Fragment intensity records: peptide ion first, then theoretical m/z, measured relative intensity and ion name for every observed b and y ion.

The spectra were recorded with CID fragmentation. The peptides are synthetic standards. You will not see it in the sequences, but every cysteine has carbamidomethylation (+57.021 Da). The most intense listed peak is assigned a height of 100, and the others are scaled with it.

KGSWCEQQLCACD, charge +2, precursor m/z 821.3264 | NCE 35
294.075  28 [y(2)], 365.113  22 [y(3)],
459.235  7 [b(4)], 525.143  47 [y(4)],
559.258  5 [b(9)++], 619.266  7 [b(5)],
638.227  24 [y(5)], 639.274  9 [b(10)++],
674.792  20 [b(11)++], 748.308  18 [b(6)],
754.808  87 [b(12)++], 766.286  18 [y(6)],
876.367  24 [b(7)], 894.344  9 [y(7)],
1004.425  36 [b(8)], 1023.387  6 [y(8)],
1117.510  100 [b(9)], 1183.418  7 [y(9)],
1277.540  64 [b(10)], 1348.577  62 [b(11)],
1369.497  2 [y(10)], 1456.529  1 [y(11)]

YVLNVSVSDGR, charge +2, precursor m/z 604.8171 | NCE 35
232.140  11 [y(2)], 263.139  31 [b(2)],
347.167  6 [y(3)], 360.188  6 [y(7)++],
376.223  9 [b(3)], 417.209  3 [y(8)++],
434.199  65 [y(4)], 473.751  34 [y(9)++],
490.266  18 [b(4)], 523.285  3 [y(10)++],
533.268  46 [y(5)], 589.334  45 [b(5)],
620.300  100 [y(6)], 676.366  14 [b(6)],
719.368  33 [y(7)], 775.435  20 [b(7)],
833.411  47 [y(8)], 862.467  2 [b(8)],
946.495  92 [y(9)], 977.494  7 [b(9)],
1034.515  3 [b(10)], 1045.564  2 [y(10)]

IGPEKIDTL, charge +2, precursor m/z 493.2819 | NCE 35
171.113  2 [b(2)], 233.150  3 [y(2)],
397.208  3 [b(4)], 408.229  100 [y(7)++],
427.735  10 [b(8)++], 436.740  10 [y(8)++],
461.261  2 [y(4)], 525.303  1 [b(5)],
589.356  2 [y(5)], 638.387  3 [b(6)],
718.398  1 [y(6)], 753.414  4 [b(7)],
815.451  7 [y(7)], 854.462  7 [b(8)],
872.472  9 [y(8)]

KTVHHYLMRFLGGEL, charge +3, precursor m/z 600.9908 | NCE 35
302.172  1 [b(5)++], 375.187  5 [y(4)],
383.703  7 [b(6)++], 440.245  7 [b(7)++],
466.277  2 [b(4)], 488.271  3 [y(5)],
505.766  3 [b(8)++], 518.286  1 [y(9)++],
583.816  17 [b(9)++], 635.340  1 [y(6)],
657.350  3 [b(10)++], 668.348  7 [y(11)++],
713.892  21 [b(11)++], 736.877  2 [y(12)++],
742.403  8 [b(12)++], 770.914  13 [b(13)++],
786.411  6 [y(13)++], 791.441  3 [y(7)],
835.435  100 [b(14)++], 836.935  36 [y(14)++],
922.482  4 [y(8)], 1035.566  5 [y(9)],
1198.629  1 [y(10)]

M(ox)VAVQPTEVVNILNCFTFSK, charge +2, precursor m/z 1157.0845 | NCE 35
381.213  3 [y(3)], 417.217  8 [b(4)],
482.261  5 [y(4)], 545.275  15 [b(5)],
629.329  5 [y(5)], 671.845  2 [y(11)++],
743.376  3 [b(7)], 785.900  2 [y(13)++],
789.360  7 [y(6)], 836.424  2 [y(14)++],
872.418  6 [b(8)], 884.951  5 [y(15)++],
903.403  33 [y(7)], 948.980  11 [y(16)++],
971.487  10 [b(9)], 998.514  6 [y(17)++],
1016.487  36 [y(8)], 1034.033  6 [y(18)++],
1070.555  19 [b(10)], 1129.571  18 [y(9)],
1184.598  3 [b(11)], 1243.614  41 [y(10)],
1297.682  13 [b(12)], 1342.682  25 [y(11)],
1410.766  10 [b(13)], 1441.751  18 [y(12)],
1524.809  4 [b(14)], 1570.793  7 [y(13)],
1671.841  3 [y(14)], 1684.840  2 [b(15)],
1768.894  100 [y(15)], 1831.908  2 [b(16)],
1896.952  19 [y(16)], 1932.956  2 [b(17)],
1996.021  3 [y(17)]

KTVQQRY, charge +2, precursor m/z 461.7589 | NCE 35
182.081  3 [y(1)], 230.150  29 [b(2)],
329.218  24 [b(3)], 338.182  11 [y(2)],
347.188  3 [y(5)++], 371.222  21 [b(6)++],
466.241  1 [y(3)], 585.336  3 [b(5)],
594.299  55 [y(4)], 693.368  100 [y(5)],
741.437  2 [b(6)]

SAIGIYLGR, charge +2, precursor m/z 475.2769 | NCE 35
159.076  7 [b(2)], 175.119  6 [y(1)],
232.140  15 [y(2)], 272.160  21 [b(3)],
311.190  8 [y(5)++], 329.182  17 [b(4)],
345.224  15 [y(3)], 396.242  78 [y(7)++],
431.761  11 [y(8)++], 442.266  54 [b(5)],
508.288  100 [y(4)], 605.329  10 [b(6)],
621.372  21 [y(5)], 678.393  94 [y(6)],
718.413  11 [b(7)], 775.435  2 [b(8)],
791.477  21 [y(7)]

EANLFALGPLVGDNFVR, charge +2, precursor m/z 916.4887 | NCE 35
428.214  2 [b(4)], 535.299  3 [y(4)],
575.282  4 [b(5)], 629.351  9 [y(12)++],
646.320  6 [b(6)], 650.326  2 [y(5)],
702.885  2 [y(13)++], 707.347  39 [y(6)],
759.404  19 [b(7)], 806.416  8 [y(7)],
816.425  18 [b(8)], 851.967  2 [y(16)++],
1016.552  56 [y(9)], 1026.562  4 [b(10)],
1073.574  100 [y(10)], 1125.630  19 [b(11)],
1182.652  2 [b(12)], 1186.658  32 [y(11)],
1257.695  23 [y(12)], 1297.679  2 [b(13)],
1404.763  12 [y(13)], 1657.858  2 [b(16)]

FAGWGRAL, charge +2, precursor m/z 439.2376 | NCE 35
132.102  24 [y(1)], 203.139  2 [y(2)],
219.113  46 [b(2)], 276.134  12 [b(3)],
301.674  41 [y(5)++], 330.185  9 [y(6)++],
359.240  8 [y(3)], 365.703  21 [y(7)++],
373.690  47 [b(7)++], 416.262  100 [y(4)],
462.214  14 [b(4)], 519.235  7 [b(5)],
602.341  14 [y(5)], 659.362  92 [y(6)],
675.336  2 [b(6)], 730.399  6 [y(7)],
746.373  4 [b(7)]

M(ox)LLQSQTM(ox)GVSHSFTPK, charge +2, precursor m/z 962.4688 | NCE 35
374.211  27 [b(3)], 579.314  36 [y(5)],
716.373  36 [y(6)], 717.360  9 [b(6)],
775.867  27 [y(14)++], 803.405  100 [y(7)],
832.409  45 [y(15)++], 889.416  18 [b(16)++],
1106.530  27 [y(10)], 1121.533  18 [b(10)],
1207.578  55 [y(11)], 1208.565  9 [b(11)],
1335.636  18 [y(12)], 1345.624  18 [b(12)],
1422.668  73 [y(13)], 1550.727  27 [y(14)],
1579.724  18 [b(14)], 1680.772  55 [b(15)]

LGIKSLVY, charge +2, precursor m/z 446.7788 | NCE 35
171.113  2 [b(2)], 182.081  48 [y(1)],
281.150  4 [y(2)], 284.197  1 [b(3)],
356.242  4 [b(7)++], 361.726  1 [y(6)++],
609.361  4 [y(5)], 612.408  7 [b(6)],
711.476  100 [b(7)], 722.445  4 [y(6)],
779.466  3 [y(7)]

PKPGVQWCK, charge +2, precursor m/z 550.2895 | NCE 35
226.155  21 [b(2)], 437.716  16 [y(7)++],
479.298  1 [b(5)], 493.223  3 [y(3)],
501.763  4 [y(8)++], 621.281  4 [y(4)],
720.350  1 [y(5)], 777.371  2 [y(6)],
874.424  100 [y(7)], 953.466  2 [b(8)]